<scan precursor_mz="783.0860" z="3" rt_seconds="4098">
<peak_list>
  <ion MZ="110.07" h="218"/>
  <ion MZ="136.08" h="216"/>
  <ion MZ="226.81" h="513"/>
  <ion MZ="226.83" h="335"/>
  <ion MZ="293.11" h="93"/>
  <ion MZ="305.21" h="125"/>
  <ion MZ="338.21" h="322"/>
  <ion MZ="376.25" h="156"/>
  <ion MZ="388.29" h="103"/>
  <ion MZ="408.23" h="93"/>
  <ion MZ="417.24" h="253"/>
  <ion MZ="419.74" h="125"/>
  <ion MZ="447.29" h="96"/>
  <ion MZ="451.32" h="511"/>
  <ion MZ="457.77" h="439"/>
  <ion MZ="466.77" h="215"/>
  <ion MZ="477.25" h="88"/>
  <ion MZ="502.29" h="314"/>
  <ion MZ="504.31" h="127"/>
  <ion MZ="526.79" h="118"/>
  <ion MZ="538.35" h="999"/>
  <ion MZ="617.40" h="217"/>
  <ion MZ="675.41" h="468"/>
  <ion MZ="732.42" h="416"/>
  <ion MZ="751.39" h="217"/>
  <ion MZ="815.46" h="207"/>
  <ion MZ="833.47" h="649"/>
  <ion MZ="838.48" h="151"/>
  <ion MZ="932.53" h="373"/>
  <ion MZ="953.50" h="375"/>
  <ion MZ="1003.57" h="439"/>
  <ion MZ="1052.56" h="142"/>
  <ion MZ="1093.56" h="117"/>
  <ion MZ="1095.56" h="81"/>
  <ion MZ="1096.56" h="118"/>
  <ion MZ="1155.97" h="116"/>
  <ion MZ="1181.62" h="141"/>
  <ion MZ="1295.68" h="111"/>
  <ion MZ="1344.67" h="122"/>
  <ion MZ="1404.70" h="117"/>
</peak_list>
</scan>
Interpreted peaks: 451.32 -> y1 +K(tmtpro) | 538.35 -> y2 +S | 675.41 -> y3 +H | 338.21 -> y3 2+ | 838.48 -> y4 +Y | 419.74 -> y4 2+ | 953.50 -> y5 +D | 477.25 -> y5 2+ | 1052.56 -> y6 +V | 526.79 -> y6 2+ | 1181.62 -> y7 +E | 1344.67 -> y8 +Y | 376.25 -> b1 +(tmtpro)-A | 447.29 -> b2 +A | 504.31 -> b3 +G | 617.40 -> b4 +L | 732.42 -> b5 +D | 833.47 -> b6 +T | 932.53 -> b7 +V | 1003.57 -> b8 +A | 1295.68 -> b10 +YE | 815.46 -> b6-H2O | 293.11 -> int YE | 110.07 -> immonium H | 136.08 -> immonium Y | 305.21 -> tag ion
Top hit: (tmtpro)-AAGLDTVAYEVDYHSK(tmtpro)
Est. probability: 99%
Also possible: none found
Mods: a TMTpro tag on the N-terminus and a TMTpro tag on K16; Theoretical neutral mass: 2346.2353 Da; Backbone bonds with an ion: 15 of 15; Source protein: LPS export ABC transporter permease LptG (Bd2760, Q6MJL5); Residues: 261-276; Residues whose order the peaks leave open: none

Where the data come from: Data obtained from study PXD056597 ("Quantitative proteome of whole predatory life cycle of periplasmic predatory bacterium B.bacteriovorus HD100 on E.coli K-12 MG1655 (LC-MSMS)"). Sample from Bdellovibrio bacteriovorus HD100. Recorded for this sample: strain: HD100 and K-12 MG1655; material: cell pellet; genotype: wild type; medium: Ca/HEPES buffer. Proteins were proteolysed with trypsin. The spectra were recorded on Orbitrap Fusion Lumos.